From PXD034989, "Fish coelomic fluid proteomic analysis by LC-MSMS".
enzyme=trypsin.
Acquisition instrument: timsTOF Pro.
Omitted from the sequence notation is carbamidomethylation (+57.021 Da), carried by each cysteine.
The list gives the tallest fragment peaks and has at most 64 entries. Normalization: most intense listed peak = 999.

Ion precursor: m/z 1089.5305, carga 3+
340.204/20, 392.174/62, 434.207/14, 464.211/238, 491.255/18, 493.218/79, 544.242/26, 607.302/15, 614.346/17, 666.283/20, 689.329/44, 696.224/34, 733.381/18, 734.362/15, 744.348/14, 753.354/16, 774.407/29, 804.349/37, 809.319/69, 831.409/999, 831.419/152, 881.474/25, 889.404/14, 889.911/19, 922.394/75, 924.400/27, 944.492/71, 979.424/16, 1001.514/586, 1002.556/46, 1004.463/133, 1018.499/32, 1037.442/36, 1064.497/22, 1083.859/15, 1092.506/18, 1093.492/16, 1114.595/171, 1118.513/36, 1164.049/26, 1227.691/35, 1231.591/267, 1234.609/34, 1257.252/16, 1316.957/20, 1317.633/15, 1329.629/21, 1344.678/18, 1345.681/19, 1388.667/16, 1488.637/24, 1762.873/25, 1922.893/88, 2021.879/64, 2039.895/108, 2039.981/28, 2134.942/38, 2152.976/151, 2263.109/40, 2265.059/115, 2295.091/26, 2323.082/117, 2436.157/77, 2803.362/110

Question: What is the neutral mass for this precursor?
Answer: 3265.570 Da, which is the difference m/z − 1.00728 multiplied by 3.

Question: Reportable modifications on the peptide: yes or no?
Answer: No modification to report.

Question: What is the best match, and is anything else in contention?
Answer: TQYAPQDTVNIICSEGFDLIGLPQITCGR
Certainty: 99%

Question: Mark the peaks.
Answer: 392.174 y3, 464.211 b4, 493.218 y4, 544.242 b5-NH3, 614.346 y11²⁺, 689.329 b6, 734.362 y6, 804.349 b7, 831.419 y7, 944.492 y8, 1001.514 y9, 1004.463 b9, 1018.499 y18²⁺, 1083.859 parent-NH3³⁺, 1114.595 y10, 1118.513 b10, 1227.691 y11, 1231.591 b11, 1344.678 b12, 1345.681 b12 iso1, 1762.873 y16, 1922.893 y17, 2021.879 b18-H2O, 2039.895 b18, 2134.942 b19-H2O, 2152.976 b19, 2263.109 y20, 2295.091 a21, 2323.082 b21, 2436.157 b22, 2803.362 y25

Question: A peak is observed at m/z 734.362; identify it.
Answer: That peak, m/z 734.362, is y6: the last 6 residues (QITCGR), charge 1+.

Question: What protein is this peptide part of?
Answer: Sushi, von Willebrand factor type A, EGF and pentraxin domain-containing protein 1-like isoform X1 (LOC113041310, A0A6P6J5Q1, Carassius auratus), residues 165 to 193.

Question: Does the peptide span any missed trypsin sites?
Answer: No.